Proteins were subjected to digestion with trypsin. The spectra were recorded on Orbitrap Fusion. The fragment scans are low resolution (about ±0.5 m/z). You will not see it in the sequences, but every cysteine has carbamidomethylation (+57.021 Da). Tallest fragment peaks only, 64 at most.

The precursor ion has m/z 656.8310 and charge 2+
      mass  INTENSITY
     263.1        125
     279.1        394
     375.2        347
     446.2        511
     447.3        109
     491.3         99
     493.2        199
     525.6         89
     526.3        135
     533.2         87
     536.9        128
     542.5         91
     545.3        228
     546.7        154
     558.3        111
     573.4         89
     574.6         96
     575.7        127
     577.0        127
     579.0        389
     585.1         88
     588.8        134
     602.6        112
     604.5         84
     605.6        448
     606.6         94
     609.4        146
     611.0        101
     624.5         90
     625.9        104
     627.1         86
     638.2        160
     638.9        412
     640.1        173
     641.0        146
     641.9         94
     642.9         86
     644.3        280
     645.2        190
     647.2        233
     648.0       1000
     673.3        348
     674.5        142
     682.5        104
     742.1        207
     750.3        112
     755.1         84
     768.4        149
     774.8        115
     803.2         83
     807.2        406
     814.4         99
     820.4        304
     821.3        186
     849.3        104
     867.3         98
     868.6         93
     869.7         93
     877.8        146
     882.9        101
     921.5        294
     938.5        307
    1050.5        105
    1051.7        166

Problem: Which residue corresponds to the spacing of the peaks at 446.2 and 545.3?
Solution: Gap 99.1: valine (V), residue mass 99.1.

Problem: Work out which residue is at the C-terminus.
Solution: R (arginine).

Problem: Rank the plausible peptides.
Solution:
- FDETFQVASLR (99%)

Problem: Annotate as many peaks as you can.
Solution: 263.1 [b2], 375.2 [y3], 446.2 [y4], 447.3 [y4 M+1], 493.2 [b4], 545.3 [y5], 648.0 [parent-H2O^2], 673.3 [y6], 750.3 [b6-H2O], 768.4 [b6], 820.4 [y7], 821.3 [y7 M+1], 849.3 [b7-H2O], 867.3 [b7], 921.5 [y8], 938.5 [b8], 1050.5 [y9]

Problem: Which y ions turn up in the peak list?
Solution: y3, y4, y5, y6, y7, y8 and y9.